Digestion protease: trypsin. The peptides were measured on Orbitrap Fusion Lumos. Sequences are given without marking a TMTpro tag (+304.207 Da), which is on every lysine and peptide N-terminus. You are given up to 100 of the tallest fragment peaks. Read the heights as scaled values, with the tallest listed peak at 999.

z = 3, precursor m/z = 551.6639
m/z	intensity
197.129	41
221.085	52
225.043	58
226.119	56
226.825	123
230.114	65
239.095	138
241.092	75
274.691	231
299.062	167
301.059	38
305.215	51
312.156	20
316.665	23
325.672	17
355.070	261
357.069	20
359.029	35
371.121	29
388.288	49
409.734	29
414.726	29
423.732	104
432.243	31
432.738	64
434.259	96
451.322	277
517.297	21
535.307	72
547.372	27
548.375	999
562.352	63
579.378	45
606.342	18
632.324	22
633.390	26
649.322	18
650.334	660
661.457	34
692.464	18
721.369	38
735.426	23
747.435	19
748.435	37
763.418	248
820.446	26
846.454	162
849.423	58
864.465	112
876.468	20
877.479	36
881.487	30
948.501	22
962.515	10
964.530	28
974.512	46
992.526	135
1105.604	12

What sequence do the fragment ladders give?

Precursor m/z = 551.6639, charge = 3+, neutral mass = 1651.970 Da.

From a start of water plus a proton (19.018), the y ions read from the C-terminal end:
y1 451.322: +432.304 = K(+304.21)
y2 548.375: +97.053 = P
y3 661.457: +113.082 = L/I
What is left from the last y ion to MH+: 991.52 = a gap, not read here

Beginning at a proton (1.007), read the b ions from the N-terminus:
b1 434.259: +433.252 = E with the terminal +304.21
b2 535.307: +101.048 = T
b3 650.334: +115.027 = D
b4 763.418: +113.084 = L/I
b5 864.465: +101.047 = T
b6 992.526: +128.061 = Q
b7 1105.604: +113.078 = L/I
End of the b ladder to MH+ - H2O: 529.36 = possibly K(+304.21) + P (order not shown)

Sequence matched: ETDLTQIPK (theoretical mass 1651.964 Da). The mass differences alone cannot distinguish L from I.

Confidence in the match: near certain
Peak identities: 230.114 -> int. TQ, 274.691 -> y2++, 305.215 -> intact tag, 434.259 -> b1+, 451.322 -> y1+, 517.297 -> b2-H2O+, 535.307 -> b2+, 548.375 -> y2+, 632.324 -> b3-H2O+, 650.334 -> b3+, 661.457 -> y3+, 735.426 -> a4+, 763.418 -> b4+, 846.454 -> b5-H2O+, 864.465 -> b5+, 964.530 -> a6+, 974.512 -> b6-H2O+, 992.526 -> b6+, 1105.604 -> b7+